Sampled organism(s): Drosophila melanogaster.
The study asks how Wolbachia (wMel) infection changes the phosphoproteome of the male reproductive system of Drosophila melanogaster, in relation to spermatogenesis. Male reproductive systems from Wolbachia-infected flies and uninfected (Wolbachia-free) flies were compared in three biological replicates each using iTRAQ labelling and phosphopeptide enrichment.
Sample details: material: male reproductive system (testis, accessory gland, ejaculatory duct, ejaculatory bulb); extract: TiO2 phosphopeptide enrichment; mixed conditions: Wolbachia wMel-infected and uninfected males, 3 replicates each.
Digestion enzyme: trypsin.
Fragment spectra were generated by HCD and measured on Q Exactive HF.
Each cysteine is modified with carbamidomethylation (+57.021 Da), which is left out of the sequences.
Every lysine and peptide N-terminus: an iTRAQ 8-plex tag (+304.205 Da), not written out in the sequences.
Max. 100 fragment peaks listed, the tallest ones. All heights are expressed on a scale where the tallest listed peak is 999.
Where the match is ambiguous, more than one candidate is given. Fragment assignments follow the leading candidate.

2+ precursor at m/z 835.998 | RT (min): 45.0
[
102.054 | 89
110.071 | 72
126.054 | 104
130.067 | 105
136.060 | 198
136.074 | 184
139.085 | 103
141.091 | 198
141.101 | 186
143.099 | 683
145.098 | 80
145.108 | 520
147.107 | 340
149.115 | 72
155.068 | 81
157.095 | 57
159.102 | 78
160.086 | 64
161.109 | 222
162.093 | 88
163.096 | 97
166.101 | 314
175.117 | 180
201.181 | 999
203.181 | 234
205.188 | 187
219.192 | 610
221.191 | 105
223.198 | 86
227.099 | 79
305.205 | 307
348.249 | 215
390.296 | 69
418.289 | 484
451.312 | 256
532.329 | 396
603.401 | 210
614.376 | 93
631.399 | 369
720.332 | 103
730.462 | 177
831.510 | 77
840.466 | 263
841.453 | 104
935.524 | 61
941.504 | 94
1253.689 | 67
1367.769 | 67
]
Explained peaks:
y1 +K	451.312
y2 +Y	614.376
y4 +PE	840.466
y5 +T	941.504
y8 +NVV	1253.689
b1 +I	418.289
b2 +N	532.329
b3 +V	631.399
b4 +V	730.462
b5 +T	831.510
a1	390.296
a3	603.401
imm(E)	102.054
imm(Y)	136.074
cleaved tag	305.205
Suggested sequence: INVVTPEYK [0.99]
Mods: only the fixed ones | Chemical formula: C63[13C]14H127N17[15N]2O21 | Calculated mass: 1669.9864 Da | Observed mass: 1669.981 Da | Order not fixed by the main ion series: P6-E7